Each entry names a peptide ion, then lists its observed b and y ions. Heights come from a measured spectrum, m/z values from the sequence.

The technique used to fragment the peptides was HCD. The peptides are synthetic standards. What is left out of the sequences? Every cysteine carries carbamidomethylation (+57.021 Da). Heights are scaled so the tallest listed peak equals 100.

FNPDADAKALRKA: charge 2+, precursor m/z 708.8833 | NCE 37
(218.150 7) (y2)
(262.119 30) (b2)
(374.251 8) (y3)
(379.256 9) (y7²⁺)
(436.769 5) (y8²⁺)
(472.288 27) (y9²⁺)
(487.335 12) (y4)
(529.801 16) (y10²⁺)
(558.372 39) (y5)
(578.328 100) (y11²⁺)
(635.349 9) (y12²⁺)
(686.467 21) (y6)
(757.504 48) (y7)
(859.394 4) (b8)
(872.531 28) (y8)
(943.568 41) (y9)
(1058.595 27) (y10)
(1155.648 63) (y11)

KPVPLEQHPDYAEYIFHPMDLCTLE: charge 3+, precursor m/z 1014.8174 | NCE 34
(148.060 57) (y1)
(226.155 38) (b2)
(261.145 65) (y2)
(325.223 100) (b3)
(362.192 7) (y3)
(422.276 3) (b4)
(465.264 13) (b8²⁺)
(513.790 2) (b9²⁺)
(522.223 7) (y4)
(535.360 6) (b5)
(571.304 37) (b10²⁺)
(652.835 17) (b11²⁺)
(664.403 15) (b6)
(688.354 28) (b12²⁺)
(752.875 46) (b13²⁺)
(792.461 23) (b7)
(834.407 50) (b14²⁺)
(890.949 25) (b15²⁺)
(929.520 53) (b8)
(964.483 17) (b16²⁺)
(978.427 16) (y8)
(1033.013 21) (b17²⁺)
(1081.539 3) (b18²⁺)
(1115.486 4) (y9)
(1204.573 13) (b20²⁺)
(1261.115 7) (b21²⁺)
(1262.554 4) (y10)
(1341.130 4) (b22²⁺)

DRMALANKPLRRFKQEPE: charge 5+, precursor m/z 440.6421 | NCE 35
(148.060 14) (y1)
(202.092 1) (b3²⁺)
(237.610 2) (b4²⁺)
(245.113 61) (y2)
(272.135 78) (b2)
(403.176 40) (b3)
(474.213 100) (b4)
(476.609 2) (y11³⁺)
(514.623 11) (y12³⁺)
(538.302 32) (y13³⁺)
(575.997 8) (y14³⁺)
(587.297 16) (b5)
(599.676 2) (y15³⁺)
(609.349 1) (b15³⁺)
(643.356 1) (y16³⁺)
(650.362 13) (y10²⁺)
(652.363 2) (b16³⁺)
(658.334 3) (b6)
(714.410 5) (y11²⁺)
(771.431 7) (y12²⁺)
(806.950 9) (y13²⁺)

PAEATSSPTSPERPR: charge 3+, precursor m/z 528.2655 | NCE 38
(169.097 73) (b2)
(175.119 15) (y1)
(214.640 4) (y3²⁺)
(272.172 31) (y2)
(298.140 33) (b3)
(327.688 8) (y5²⁺)
(369.177 11) (b4)
(371.204 7) (y6²⁺)
(428.273 22) (y3)
(470.254 54) (y8²⁺)
(513.770 28) (y9²⁺)
(557.286 38) (y10²⁺)
(607.810 49) (y11²⁺)
(643.328 75) (y12²⁺)
(654.368 18) (y5)
(707.850 73) (y13²⁺)
(741.400 9) (y6)
(743.368 100) (y14²⁺)
(842.448 8) (y7)
(939.501 27) (y8)
(1026.533 7) (y9)
(1113.565 9) (y10)
(1214.612 3) (y11)

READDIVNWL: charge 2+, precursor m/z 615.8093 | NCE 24
(132.102 2) (y1)
(318.181 21) (y2)
(350.667 1) (b6²⁺)
(400.201 9) (b7²⁺)
(432.224 11) (y3)
(457.222 7) (b8²⁺)
(472.215 1) (b4)
(531.293 3) (y4)
(550.262 22) (b9²⁺)
(587.242 5) (b5)
(700.326 31) (b6)
(799.394 53) (b7)
(913.437 100) (b8)
(1099.517 6) (b9)

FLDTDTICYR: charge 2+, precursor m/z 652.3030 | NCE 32
(175.119 8) (y1)
(261.160 18) (b2)
(338.182 4) (y2)
(376.187 10) (b3)
(477.234 2) (b4)
(498.213 15) (y3)
(611.297 11) (y4)
(712.345 31) (y5)
(827.372 24) (y6)
(928.419 33) (y7)
(1043.446 100) (y8)
(1156.530 11) (y9)

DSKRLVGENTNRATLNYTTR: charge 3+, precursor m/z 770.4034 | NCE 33
(175.119 100) (y1)
(487.262 25) (b4)
(540.278 25) (y4)
(654.321 25) (y5)
(685.860 25) (b12²⁺)
(699.415 12) (b6)
(712.866 75) (y12²⁺)
(767.405 25) (y6)
(771.903 12) (b14²⁺)
(805.898 62) (y14²⁺)
(828.445 25) (b15²⁺)
(855.432 50) (y15²⁺)
(868.452 38) (y7)
(885.479 75) (b8)
(911.974 62) (y16²⁺)
(939.489 50) (y8)
(966.998 12) (b17²⁺)

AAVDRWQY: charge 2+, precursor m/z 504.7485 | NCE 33
(143.081 38) (b2)
(182.081 37) (y1)
(242.150 4) (b3)
(310.140 3) (y2)
(414.212 1) (b7²⁺)
(433.711 2) (y6²⁺)
(496.219 2) (y3)
(513.278 19) (b5)
(652.320 19) (y4)
(699.357 15) (b6)
(767.347 79) (y5)
(827.416 24) (b7)
(866.416 100) (y6)
(937.453 22) (y7)

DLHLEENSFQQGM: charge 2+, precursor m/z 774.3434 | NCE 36
(150.058 56) (y1)
(207.080 34) (y2)
(229.118 7) (b2)
(335.138 35) (y3)
(366.177 100) (b3)
(463.197 3) (y4)
(469.714 14) (b8²⁺)
(479.261 45) (b4)
(543.249 3) (b9²⁺)
(608.304 47) (b5)
(671.307 4) (b11²⁺)
(699.818 3) (b12²⁺)
(737.346 42) (b6)
(851.389 28) (b7)
(938.421 48) (b8)
(1085.490 12) (b9)
(1213.548 12) (b10)

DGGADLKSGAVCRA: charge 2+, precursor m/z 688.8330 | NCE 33
(173.056 5) (b2)
(230.077 16) (b3)
(246.156 3) (y2)
(301.114 15) (b4)
(406.187 8) (y3)
(416.141 35) (b5)
(424.724 9) (y8²⁺)
(481.266 10) (y9²⁺)
(505.255 7) (y4)
(529.225 11) (b6)
(538.779 10) (y10²⁺)
(574.298 5) (y11²⁺)
(576.292 6) (y5)
(602.809 8) (y12²⁺)
(631.320 34) (y13²⁺)
(633.314 32) (y6)
(644.309 7) (b13²⁺)
(657.320 4) (b7)
(720.346 100) (y7)
(744.352 5) (b8)
(801.374 1) (b9)
(848.441 52) (y8)
(872.411 2) (b10)
(961.525 20) (y9)
(971.479 2) (b11)
(1076.552 13) (y10)
(1147.589 1) (y11)

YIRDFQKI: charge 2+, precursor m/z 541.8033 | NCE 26
(132.102 7) (y1)
(260.197 20) (y2)
(277.155 4) (b2)
(412.208 5) (b6²⁺)
(433.256 4) (b3)
(476.256 25) (b7²⁺)
(535.324 7) (y4)
(548.283 13) (b4)
(695.351 13) (b5)
(823.410 100) (b6)
(951.505 11) (b7)

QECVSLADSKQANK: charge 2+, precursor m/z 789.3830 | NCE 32
(147.113 6) (y1)
(258.108 27) (b2)
(261.156 14) (y2)
(332.193 15) (y3)
(418.139 33) (b3)
(460.251 19) (y4)
(517.208 5) (b4)
(531.283 4) (y10²⁺)
(580.817 4) (y11²⁺)
(660.832 14) (y12²⁺)
(675.378 40) (y6)
(716.330 6) (b13²⁺)
(725.354 6) (y13²⁺)
(790.405 39) (y7)
(861.442 61) (y8)
(974.527 37) (y9)
(1061.559 100) (y10)
(1160.627 23) (y11)
(1320.658 25) (y12)